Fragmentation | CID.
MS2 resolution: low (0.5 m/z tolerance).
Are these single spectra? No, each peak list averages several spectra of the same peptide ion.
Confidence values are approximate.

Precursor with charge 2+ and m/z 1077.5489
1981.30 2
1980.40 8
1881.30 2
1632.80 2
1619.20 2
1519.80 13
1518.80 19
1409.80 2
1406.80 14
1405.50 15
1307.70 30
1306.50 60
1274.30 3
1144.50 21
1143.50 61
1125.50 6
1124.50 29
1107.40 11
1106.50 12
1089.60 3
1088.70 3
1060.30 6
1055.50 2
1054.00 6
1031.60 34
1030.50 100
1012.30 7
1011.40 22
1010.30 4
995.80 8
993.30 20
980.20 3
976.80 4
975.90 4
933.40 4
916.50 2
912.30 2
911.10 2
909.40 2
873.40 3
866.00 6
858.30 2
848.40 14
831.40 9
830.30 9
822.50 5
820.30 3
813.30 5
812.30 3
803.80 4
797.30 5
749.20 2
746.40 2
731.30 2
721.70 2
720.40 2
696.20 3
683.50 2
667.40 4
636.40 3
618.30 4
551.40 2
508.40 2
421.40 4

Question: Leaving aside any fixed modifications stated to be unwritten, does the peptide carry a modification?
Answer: Modifications to report: none.

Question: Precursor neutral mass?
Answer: 2153.083 Da. Working: subtract the proton mass 1.00728 from the m/z, then multiply by 2.

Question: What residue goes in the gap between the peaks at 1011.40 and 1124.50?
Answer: The gap amounts to 113.10; the matching residue is leucine or isoleucine (L/I) at residue mass 113.08.

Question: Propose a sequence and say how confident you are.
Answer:
1. YSQSGILVYIPSYFDFVR, almost certain

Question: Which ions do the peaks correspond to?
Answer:
421.40: y3
683.50: y5
933.40: y7
1030.50: y8
1143.50: y9
1306.50: y10
1405.50: y11
1518.80: y12
636.40: b6
848.40: b8
1011.40: b9
1124.50: b10
618.30: b6-H2O
731.30: b7-H2O
830.30: b8-H2O
831.40: b8-NH3
993.30: b9-H2O
1106.50: b10-H2O
820.30: a8
1012.30: b9 iso1
1031.60: y8 iso1
1144.50: y9 iso1
1307.70: y10 iso1
1519.80: y12 iso1

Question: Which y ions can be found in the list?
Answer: y3, y5, y7, y8, y9, y10, y11 and y12.

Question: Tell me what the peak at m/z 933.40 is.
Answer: m/z 933.40 is assigned as y7, that is, the last 7 residues (SYFDFVR), charge 1+.